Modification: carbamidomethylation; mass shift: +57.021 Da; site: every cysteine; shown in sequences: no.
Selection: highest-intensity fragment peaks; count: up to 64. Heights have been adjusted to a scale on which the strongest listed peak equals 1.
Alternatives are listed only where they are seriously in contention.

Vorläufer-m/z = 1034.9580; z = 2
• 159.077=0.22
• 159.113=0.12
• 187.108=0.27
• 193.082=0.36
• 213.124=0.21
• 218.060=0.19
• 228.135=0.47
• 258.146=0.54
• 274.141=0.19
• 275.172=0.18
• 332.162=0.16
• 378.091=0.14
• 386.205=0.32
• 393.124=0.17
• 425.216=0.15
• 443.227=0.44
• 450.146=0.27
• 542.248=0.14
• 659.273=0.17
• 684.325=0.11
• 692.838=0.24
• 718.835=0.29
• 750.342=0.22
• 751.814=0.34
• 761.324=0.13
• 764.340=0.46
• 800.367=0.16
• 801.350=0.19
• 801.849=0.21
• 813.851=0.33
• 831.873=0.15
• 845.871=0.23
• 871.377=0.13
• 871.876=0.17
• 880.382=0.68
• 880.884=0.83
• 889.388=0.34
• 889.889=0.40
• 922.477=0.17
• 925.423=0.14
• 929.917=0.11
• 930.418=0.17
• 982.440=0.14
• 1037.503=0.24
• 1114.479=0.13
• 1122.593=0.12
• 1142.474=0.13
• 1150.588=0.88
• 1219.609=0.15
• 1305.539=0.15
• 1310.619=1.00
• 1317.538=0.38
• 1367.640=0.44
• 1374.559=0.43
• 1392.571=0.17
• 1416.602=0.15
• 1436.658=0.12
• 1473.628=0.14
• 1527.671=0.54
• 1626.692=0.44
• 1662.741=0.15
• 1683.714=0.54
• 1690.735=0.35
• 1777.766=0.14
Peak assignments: y2 +SS (193.08) | y5 +YSV (542.25) | y14 (1626.69) | y14²⁺ (813.85) | y15 +G (1683.71) | b2 +SA (159.08) | b3 +V (258.15) | b4 +Q (386.21) | b5 +G (443.23) | b9 (922.48) | b10 +D (1037.50) | b11 +L (1150.59) | b12 +C (1310.62) | b13 +G (1367.64) | b13²⁺ (684.33) | b14 +C (1527.67) | b14²⁺ (764.34) | b15 +Y (1690.74) | b15²⁺ (845.87) | b16 +S (1777.77) | b16²⁺ (889.39) | b18²⁺ +VS (982.44) | y3-H2O (274.14) | b5-H2O (425.22) | b16-H2O²⁺ (880.38) | b17-H2O²⁺ (929.92) | a11 (1122.59) | a15 (1662.74) | int. SV-CO (159.11) | int. SV (187.11) | int. CG (218.06) | int. VQ (228.14) | int. CGC (378.09) | b16-H2O²⁺ 13C (880.88) | b16²⁺ 13C (889.89) | b17-H2O²⁺ 13C (930.42)
Candidates: {"SAVQGPPERDLCGCYSVSS": "confident"}
PTMs: only the fixed ones; Chemical formula: C84H133N25O32S2; Monoisotopic mass: 2067.8990 Da; Precursor error: +1.2 ppm; Share of listed intensity explained: 69%; Peptide ends: one end was not made by the enzyme; Stretches of unproven order: S1-A2, P6-R9

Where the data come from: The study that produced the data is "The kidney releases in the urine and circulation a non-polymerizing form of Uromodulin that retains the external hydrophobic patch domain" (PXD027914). Sample source (organism): Homo sapiens. Sample details: method: Orbitrap Fusion Lumos, trypsin digest, EThcD. Enzyme used for proteolysis: trypsin. The technique used to fragment the peptides was HCD.